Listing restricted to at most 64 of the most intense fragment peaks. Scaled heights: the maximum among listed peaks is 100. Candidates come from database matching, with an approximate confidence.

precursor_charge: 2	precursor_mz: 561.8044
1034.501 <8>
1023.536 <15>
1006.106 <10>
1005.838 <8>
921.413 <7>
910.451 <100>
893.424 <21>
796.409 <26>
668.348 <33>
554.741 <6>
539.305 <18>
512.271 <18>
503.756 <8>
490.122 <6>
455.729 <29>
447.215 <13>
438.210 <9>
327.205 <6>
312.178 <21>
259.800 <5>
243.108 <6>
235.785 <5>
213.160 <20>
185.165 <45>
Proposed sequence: VLNQENIHR, probability 99%
Chemical formula: C47H79N17O15
Calculated mass: 1121.5942 Da
Matched intensity: 86%
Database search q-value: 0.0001
Protein: Clathrin heavy chain (CHC1, P22137)
Measured neutral mass: 1121.594 Da
Order not shown by the fragments: N6-I7, H8-R9
Annotation: y2 at 312.178, y4 at 539.305, y5 at 668.348, y6 at 796.409, y7 at 910.451, y7^2 at 455.729, y8 at 1023.536, y8^2 at 512.271, b2 at 213.160, b3 at 327.205, y7-17 at 893.424, y7-17^2 at 447.215, y8-17^2 at 503.756, a2 at 185.165, int NQ at 243.108

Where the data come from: This sample is of Saccharomyces cerevisiae origin. Experimental condition: material: affinity pull-down eluate. Protein cleavage by trypsin. For these measurements the instrument was Orbitrap Fusion Lumos. Fragments with a clear isotope pattern were recalculated as singly charged ions.